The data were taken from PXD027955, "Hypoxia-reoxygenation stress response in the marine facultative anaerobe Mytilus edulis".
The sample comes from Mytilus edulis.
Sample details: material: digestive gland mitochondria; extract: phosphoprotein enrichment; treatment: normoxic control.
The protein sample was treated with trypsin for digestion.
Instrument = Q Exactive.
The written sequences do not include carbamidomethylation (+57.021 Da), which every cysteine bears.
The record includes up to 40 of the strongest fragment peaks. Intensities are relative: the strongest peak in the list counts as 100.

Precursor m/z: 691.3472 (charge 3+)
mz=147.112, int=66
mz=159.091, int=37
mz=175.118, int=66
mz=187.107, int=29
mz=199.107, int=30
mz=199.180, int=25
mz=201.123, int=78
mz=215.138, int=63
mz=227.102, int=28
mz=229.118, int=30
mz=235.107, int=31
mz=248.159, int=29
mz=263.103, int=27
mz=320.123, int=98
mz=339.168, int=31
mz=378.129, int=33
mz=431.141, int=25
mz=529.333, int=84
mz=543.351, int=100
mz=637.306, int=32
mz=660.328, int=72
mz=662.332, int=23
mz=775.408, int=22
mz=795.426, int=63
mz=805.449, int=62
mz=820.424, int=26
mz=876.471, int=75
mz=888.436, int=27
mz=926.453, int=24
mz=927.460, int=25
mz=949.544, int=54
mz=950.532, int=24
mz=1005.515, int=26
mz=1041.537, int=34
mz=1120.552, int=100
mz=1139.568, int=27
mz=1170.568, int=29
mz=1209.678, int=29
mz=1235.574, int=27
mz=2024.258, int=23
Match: FGDLDGEEFIYKEPAITK (0.90)
Molecular formula: C96H142N20O31 | Monoisotopic mass: 2071.0150 Da | Mass error: +2.3 ppm | Matched intensity: 24% | Backbone bonds with an ion: 7 of 17 | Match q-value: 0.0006
Peak identities: 320.12 (b3); 529.33 (y5); 147.11 (y1); 949.54 (y8); 248.16 (y2); 1209.68 (y10); 820.42 (y14^2); 431.14 (DGEE internal)
Probably mixed in: FDDEADFPSLVK, charge 2, m/z 691.83; its peaks: 263.10 (b2); 378.13 (b3); 543.35 (y5); 1005.52 (y9); 1120.55 (y10); 1235.57 (y11)